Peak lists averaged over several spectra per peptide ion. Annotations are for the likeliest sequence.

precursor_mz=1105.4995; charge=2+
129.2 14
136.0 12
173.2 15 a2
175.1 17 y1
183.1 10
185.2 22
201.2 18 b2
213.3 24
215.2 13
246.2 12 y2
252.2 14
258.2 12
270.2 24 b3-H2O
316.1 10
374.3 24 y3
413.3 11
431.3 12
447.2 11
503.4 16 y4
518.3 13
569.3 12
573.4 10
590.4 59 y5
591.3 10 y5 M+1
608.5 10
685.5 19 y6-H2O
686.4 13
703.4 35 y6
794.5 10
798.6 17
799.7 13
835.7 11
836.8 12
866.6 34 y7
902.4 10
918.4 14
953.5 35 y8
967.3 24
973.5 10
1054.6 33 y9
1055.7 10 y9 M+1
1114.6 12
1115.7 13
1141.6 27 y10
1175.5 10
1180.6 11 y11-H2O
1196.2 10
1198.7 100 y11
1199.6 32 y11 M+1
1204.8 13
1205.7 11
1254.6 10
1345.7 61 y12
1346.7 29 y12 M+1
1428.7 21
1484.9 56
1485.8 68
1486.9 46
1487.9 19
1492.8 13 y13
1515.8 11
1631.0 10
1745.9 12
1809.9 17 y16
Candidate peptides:
1. ISSIDDSM(ox)FGSTSYLSEQAR - 99%
Modifications: oxidation on M8
Matched intensity: 50%
Residues whose order the peaks leave open: I1-S2, S3-I4, D5-S7

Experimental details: The sample analysed here came from Zea mays. Fragmented by HCD. Fragment tolerance: 0.5 m/z.